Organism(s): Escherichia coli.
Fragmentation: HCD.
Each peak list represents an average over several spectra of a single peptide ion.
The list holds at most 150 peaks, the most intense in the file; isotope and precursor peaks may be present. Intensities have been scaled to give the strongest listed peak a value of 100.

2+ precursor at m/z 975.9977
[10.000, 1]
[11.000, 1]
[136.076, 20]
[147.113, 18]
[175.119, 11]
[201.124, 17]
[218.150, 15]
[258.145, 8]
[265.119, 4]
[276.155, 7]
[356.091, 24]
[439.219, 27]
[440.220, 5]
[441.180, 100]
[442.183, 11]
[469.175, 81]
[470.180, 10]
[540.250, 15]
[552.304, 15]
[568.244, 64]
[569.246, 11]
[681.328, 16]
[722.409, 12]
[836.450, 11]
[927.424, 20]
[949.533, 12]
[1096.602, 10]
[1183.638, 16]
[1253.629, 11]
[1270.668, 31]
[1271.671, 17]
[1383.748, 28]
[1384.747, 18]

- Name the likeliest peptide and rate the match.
  - C(+39.99)PDIVLSSFLNGLIYEK 99%

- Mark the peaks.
  136.076 (Y immonium), 147.113 (y1), 201.124 (int(LS)), 258.145 (y2-H2O), 276.155 (y2), 356.091 (b3), 439.219 (y3), 440.220 (y3 M+1), 441.180 (a4), 442.183 (a4 M+1), 469.175 (b4), 470.180 (b4 M+1), 540.250 (a5), 552.304 (y4), 568.244 (b5), 569.246 (b5 M+1), 681.328 (b6), 722.409 (y6), 836.450 (y7), 949.533 (y8), 1096.602 (y9), 1183.638 (y10), 1270.668 (y11), 1271.671 (y11 M+1), 1383.748 (y12), 1384.747 (y12 M+1)

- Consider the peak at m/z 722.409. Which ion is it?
  The signal at m/z 722.409 is annotated y6: the last 6 residues (GLIYEK), charge 1+.

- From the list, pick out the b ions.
  b3, b4, b5 and b6.